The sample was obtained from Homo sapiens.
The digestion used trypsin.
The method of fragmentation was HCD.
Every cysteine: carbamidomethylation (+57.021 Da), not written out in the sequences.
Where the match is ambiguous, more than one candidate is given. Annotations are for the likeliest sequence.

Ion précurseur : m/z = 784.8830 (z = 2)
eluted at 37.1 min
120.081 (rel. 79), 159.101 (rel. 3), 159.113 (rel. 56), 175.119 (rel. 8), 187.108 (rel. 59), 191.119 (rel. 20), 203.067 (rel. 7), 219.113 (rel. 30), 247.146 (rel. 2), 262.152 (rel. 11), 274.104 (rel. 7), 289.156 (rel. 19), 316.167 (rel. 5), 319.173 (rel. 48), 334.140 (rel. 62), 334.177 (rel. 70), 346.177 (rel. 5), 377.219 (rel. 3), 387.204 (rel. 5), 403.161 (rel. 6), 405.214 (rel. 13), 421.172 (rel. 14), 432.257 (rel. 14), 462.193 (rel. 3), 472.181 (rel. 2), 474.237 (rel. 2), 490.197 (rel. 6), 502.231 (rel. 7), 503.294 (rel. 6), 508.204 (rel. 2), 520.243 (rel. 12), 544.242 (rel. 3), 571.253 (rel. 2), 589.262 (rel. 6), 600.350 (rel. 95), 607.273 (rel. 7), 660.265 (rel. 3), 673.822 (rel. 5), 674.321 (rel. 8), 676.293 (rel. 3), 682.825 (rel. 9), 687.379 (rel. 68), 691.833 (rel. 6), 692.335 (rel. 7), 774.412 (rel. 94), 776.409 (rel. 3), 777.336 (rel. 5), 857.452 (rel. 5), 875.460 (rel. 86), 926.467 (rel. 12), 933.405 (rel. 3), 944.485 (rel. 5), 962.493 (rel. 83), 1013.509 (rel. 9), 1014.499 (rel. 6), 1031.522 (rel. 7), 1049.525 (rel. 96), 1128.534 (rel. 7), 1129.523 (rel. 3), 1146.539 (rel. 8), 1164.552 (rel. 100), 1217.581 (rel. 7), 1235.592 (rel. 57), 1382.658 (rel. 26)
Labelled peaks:
imm F: 120.081
a2: 159.113
y1: 175.119
b2: 187.108
FA-CO internal: 191.119
N(deam)S internal: 203.067
FA internal: 219.113
VF internal: 247.146
y2: 262.152
AN(deam)S internal: 274.104
b3-H2O: 316.167
y3: 319.173
FAN(deam) internal: 334.140
b3: 334.177
a4: 377.219
b4-H2O: 387.204
b4: 405.214
FAN(deam)S internal: 421.172
y4: 432.257
b5-H2O: 502.231
y5: 503.294
b5: 520.243
b6-H2O: 589.262
y6: 600.350
b6: 607.273
b7-H2O: 676.293
y14-H2O++: 682.825
y7: 687.379
y14++: 691.833
y14++ isotope: 692.335
y8: 774.412
b8-H2O: 777.336
y9-H2O: 857.452
y9: 875.460
y10-H2O: 944.485
y10: 962.493
y11-H2O: 1031.522
y11: 1049.525
y12-H2O: 1146.539
y12: 1164.552
y13-H2O: 1217.581
y13: 1235.592
y14: 1382.658
Top hit: SVFAN(deam)SSTSSPALGSR (prob. 99%)
Modified residues: deamidation on N5
Error: +2.3 ppm
Matched intensity: 92%
Species: Homo sapiens
Measured neutral mass: 1567.751 Da